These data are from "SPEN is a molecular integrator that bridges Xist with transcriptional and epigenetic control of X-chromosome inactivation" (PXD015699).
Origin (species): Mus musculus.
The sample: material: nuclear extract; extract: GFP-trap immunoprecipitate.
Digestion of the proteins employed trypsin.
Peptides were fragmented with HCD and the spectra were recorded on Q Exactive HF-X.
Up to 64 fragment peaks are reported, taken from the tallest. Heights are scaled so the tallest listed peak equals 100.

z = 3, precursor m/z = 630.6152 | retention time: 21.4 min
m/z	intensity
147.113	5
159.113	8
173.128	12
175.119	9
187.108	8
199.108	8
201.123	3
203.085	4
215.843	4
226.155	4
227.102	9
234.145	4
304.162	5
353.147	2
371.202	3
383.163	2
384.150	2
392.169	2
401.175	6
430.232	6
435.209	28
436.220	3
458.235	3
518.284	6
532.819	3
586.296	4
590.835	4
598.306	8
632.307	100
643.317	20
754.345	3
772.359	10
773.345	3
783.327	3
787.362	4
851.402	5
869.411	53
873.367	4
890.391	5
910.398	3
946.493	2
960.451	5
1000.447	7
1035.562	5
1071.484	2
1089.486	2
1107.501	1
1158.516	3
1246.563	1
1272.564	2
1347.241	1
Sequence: VSSSEQNSAMPEGGASHSK
Posterior probability: 99%
Matched intensity: 50%; Protein match: RE1-silencing transcription factor (Rest, Q8VIG1); Protein positions: 901-919; Taxon: Mus musculus; Observed mass: 1888.824 Da; Order taken from the database: V1-S2, S3-Q6, G14-A15
Matched peaks: y1 147.113 | a2 159.113 | b2 187.108 | PE-CO internal 199.108 | AM internal 203.085 | PE internal 227.102 | y2 234.145 | y3 371.202 | QNSA internal 401.175 | y9++ 435.209 | y4 458.235 | y6 586.296 | y7 643.317 | y8-H2O 754.345 | y8 772.359 | y9-H2O 851.402 | y9 869.411 | b9-NH3 873.367 | b9 890.391 | y10 1000.447 | y11 1071.484 | y12 1158.516 | y13 1272.564